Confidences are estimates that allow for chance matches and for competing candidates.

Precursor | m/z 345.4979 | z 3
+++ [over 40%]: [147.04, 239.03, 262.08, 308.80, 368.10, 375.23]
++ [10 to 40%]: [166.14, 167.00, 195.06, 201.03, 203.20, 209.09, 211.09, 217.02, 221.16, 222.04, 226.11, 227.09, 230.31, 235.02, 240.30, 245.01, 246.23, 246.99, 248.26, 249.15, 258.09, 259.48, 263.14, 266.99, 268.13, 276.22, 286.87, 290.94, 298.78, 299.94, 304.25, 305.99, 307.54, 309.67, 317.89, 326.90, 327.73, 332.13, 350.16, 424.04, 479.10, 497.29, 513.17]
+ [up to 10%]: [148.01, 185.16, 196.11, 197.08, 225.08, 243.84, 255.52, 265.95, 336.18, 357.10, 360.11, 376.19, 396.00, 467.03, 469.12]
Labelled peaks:
147.04: y1
211.09: a2
239.03: b2
249.15: b4++
262.08: y2
368.10: b3
375.23: y3
376.19: y3 isotope
467.03: y7++
469.12: a4
497.29: b4
Sequences that fit:
- THEEYLDK 99%
Modifications: none | Calculated monoisotopic mass: 1033.4716 Da | Precursor mass error: +0.2 ppm | Protein: Glutaconate CoA-transferase subunit A (gctA, D6GTN1) | Order taken from the database: none

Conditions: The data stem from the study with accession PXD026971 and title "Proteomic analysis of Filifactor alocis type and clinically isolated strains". The origin of the sample is Filifactor alocis. Sample conditions: material: cells; medium: fastidious anaerobe agar; time: 3 days; extract: tryptic digest (PreOmics iST). The protease here was trypsin. The instrument in this experiment was Orbitrap Fusion; ions were fragmented by HCD. The fragment scans are low resolution (about ±0.5 m/z).